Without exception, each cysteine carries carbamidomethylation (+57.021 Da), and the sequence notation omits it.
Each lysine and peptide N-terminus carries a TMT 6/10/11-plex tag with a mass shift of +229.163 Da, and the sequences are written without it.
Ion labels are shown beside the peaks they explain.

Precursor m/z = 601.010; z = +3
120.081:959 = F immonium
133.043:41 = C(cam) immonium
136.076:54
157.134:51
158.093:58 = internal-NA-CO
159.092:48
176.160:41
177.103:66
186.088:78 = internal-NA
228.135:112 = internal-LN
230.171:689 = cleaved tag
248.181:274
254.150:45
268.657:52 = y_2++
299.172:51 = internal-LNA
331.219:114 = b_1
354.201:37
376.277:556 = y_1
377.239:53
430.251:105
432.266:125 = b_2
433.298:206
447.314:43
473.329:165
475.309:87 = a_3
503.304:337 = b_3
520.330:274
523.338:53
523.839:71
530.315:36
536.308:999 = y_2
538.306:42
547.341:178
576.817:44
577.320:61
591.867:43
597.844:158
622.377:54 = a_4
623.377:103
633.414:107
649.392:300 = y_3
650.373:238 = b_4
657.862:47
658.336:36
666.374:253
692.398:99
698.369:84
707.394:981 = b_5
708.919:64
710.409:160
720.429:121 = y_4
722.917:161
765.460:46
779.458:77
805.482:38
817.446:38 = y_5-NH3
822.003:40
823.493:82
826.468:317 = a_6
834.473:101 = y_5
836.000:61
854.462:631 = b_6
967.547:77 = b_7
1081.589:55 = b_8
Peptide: TTAFGFLNALCK
Probability correct: 99%
Matched intensity: 67%
Source protein: Synaptic vesicle glycoprotein 2A (Sv2a, Q9JIS5)
Protein's organism: Mus musculus
Measured neutral mass: 1800.008 Da

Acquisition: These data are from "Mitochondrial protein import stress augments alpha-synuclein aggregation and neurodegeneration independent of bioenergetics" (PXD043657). The specimen is from Mus musculus. Conditions of this sample: material: spinal cord, Triton X-100 insoluble fraction; extract: 0.5% Triton X-100 insoluble fraction. Proteins were subjected to digestion with trypsin. Spectra from Orbitrap Fusion Lumos.